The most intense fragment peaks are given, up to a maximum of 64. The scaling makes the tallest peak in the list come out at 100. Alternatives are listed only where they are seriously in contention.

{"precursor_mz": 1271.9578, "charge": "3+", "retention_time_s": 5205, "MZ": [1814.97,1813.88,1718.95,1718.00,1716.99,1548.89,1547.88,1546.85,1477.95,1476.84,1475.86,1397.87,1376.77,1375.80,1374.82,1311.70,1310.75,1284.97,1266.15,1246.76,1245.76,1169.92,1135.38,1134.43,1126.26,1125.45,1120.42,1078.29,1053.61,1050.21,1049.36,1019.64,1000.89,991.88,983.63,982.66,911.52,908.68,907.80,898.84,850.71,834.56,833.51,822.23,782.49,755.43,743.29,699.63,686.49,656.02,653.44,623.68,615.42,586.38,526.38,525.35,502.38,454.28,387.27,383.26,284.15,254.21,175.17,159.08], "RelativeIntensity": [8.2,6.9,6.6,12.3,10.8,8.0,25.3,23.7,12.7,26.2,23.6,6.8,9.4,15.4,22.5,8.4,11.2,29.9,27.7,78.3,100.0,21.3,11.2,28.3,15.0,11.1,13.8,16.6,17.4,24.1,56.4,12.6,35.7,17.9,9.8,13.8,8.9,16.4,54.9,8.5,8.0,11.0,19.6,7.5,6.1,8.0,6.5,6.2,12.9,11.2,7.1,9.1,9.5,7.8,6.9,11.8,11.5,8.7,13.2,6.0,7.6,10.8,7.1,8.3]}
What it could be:
#1 RPEAAKEEAAWASSSAGN(deam)PADGLATEPESVFALDVLR | highly likely
Mods: deamidation on N18 | Calculated mass: 3812.8493 Da | Precursor mass error: +0.6 ppm | Share of listed intensity explained: 80% | Cleavages seen: 26 of 36 | Protein's organism: Homo sapiens | Measured neutral mass: 3812.852 Da | Order not fixed by the main ion series: R1-P2, W11-A12, S14-A16, P19-D21, G22-L23, P27-E28, S29-V30, V35-L36
Explained peaks: y1 = 175.17, y3 = 387.27, y4 = 502.38, y5 = 615.42, y6 = 686.49, y7 = 833.51, y9 = 1019.64, y11 = 1245.76, y11++ = 623.68, y12 = 1374.82, y13 = 1475.86, y14 = 1546.85, y16 = 1716.99, y19++ = 1000.89, b2 = 254.21, b3 = 383.26, b4 = 454.28, b5 = 525.35, b6 = 653.44, b7 = 782.49, b8 = 911.52, b9 = 982.66, b10 = 1053.61, b12 = 1310.75, b12++ = 656.02, b13 = 1397.87, b13++ = 699.63, b16++ = 822.23, b17++ = 850.71, b18++ = 907.80, b23++ = 1134.43, b26++ = 1284.97, y17-H2O = 1813.88, b20++ or y19-H2O++ = 991.88, b21++ or y20-H2O++ = 1049.36, parent-H2O+++ = 1266.15, Imm-W = 159.08, y7 M+1 = 834.56, b9 M+1 = 983.63, y11 M+1 = 1246.76, b12 M+1 = 1311.70, y12 M+1 = 1375.80, y13 M+1 = 1476.84, y14 M+1 = 1547.88, y16 M+1 = 1718.00

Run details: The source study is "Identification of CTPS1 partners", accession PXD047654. The sample material stems from Homo sapiens. Sample details: strain: HEK293T; material: cells; extract: GFP-Trap immunoprecipitate, on-bead tryptic digest. Protease for the digest: trypsin. Fragmentation by HCD; spectra measured on Orbitrap Fusion. Fragment m/z values are accurate only to about 0.5.